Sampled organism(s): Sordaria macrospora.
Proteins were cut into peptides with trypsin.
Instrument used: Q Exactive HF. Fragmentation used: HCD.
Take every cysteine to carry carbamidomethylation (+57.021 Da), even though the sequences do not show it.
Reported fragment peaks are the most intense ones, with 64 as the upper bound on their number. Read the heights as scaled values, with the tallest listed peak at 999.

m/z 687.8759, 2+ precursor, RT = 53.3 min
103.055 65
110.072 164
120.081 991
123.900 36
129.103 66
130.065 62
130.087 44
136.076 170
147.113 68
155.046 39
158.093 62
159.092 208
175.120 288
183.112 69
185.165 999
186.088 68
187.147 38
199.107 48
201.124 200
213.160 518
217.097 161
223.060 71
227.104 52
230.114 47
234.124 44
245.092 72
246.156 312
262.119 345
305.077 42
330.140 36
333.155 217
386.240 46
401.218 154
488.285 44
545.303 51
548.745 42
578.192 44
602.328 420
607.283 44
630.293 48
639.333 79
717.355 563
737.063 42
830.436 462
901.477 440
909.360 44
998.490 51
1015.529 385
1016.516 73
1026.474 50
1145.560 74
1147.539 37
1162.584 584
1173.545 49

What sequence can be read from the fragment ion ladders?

The precursor m/z of 687.8759 at charge 2+ translates to a neutral mass of 1373.737 Da.

y series from the C-terminal end, starting value H2O + H+ (19.018):
y1 175.120: +156.102 = R
y2 246.156: +71.036 = A
y4 488.285: +242.129 = maybe E + L/I, or K + N; order not shown
y5 602.328: +114.043 = N
y6 717.355: +115.027 = D
y7 830.436: +113.081 = L/I
y8 901.477: +71.041 = A
y9 1015.529: +114.052 = N
y10 1162.584: +147.055 = F
MH+ - last y ion: 212.16 = maybe L/I + V; order not shown

b-ion series, N-terminus onward, starting at 1.007 (a proton):
b2 213.160: +212.153 = maybe L/I + V; order not shown
b ion 545.303: +332.143 = a gap of unknown composition

What the steps support is [gap 212.153]FNALDN[gap 242.129]AR; they leave the rest open. Any L could be I.

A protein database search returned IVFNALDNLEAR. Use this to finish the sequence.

Gap 212.153 -> IV (212.152)
Gap 242.129 -> LE (242.127)
Peptide mass: 1373.730 Da (calculated).

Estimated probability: 99%
Annotated peaks: 175.120 [y1+ +R]; 246.156 [y2+ +A]; 488.285 [y4+ +LE]; 602.328 [y5+ +N]; 717.355 [y6+ +D]; 830.436 [y7+ +L]; 901.477 [y8+ +A]; 1015.529 [y9+ +N]; 1162.584 [y10+ +F]; 213.160 [b2+ +IV]; 545.303 [b5+ +FNA]; 158.093 [y1-NH3+]; 998.490 [y9-NH3+]; 1145.560 [y10-NH3+]; 185.165 [a2+]; 186.088 [internal NA]; 234.124 [internal FN-CO]; 262.119 [internal FN]; 333.155 [internal FNA]; 120.081 [Imm-F]